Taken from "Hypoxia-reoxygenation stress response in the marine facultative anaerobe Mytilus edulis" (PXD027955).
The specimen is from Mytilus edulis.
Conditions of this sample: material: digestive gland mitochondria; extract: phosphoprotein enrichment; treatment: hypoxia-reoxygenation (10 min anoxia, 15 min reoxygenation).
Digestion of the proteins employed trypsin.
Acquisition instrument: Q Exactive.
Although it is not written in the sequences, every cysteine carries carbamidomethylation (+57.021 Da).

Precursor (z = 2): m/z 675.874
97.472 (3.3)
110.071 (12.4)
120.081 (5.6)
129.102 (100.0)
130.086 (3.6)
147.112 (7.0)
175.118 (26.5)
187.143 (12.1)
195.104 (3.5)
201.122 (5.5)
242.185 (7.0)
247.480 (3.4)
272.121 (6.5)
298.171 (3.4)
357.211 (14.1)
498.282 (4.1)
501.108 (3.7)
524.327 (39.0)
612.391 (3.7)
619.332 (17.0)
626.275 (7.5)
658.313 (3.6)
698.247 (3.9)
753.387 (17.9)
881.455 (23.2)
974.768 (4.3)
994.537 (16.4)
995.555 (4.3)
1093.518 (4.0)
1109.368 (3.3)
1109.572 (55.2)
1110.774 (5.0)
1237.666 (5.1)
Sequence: IKDLQNDHIVR (strong, 90%)
Modified residues: none; Elemental formula: C58H99N19O18; Monoisotopic mass: 1349.7415 Da; Cleavages seen: 6 of 10; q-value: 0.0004; Neutral mass: 1349.733 Da; Residues the ladder does not order: Q5-D7, H8-V10
Ions assigned:
| m/z | ion |
|---|---|
| 110.071 | immonium H |
| 175.118 | y1 |
| 242.185 | b2 |
| 357.211 | b3 |
| 524.327 | y4 |
| 619.332 | y10^2 |
| 881.455 | y7 |
| 994.537 | y8 |
| 1109.572 | y9 |
| 1237.666 | y10 |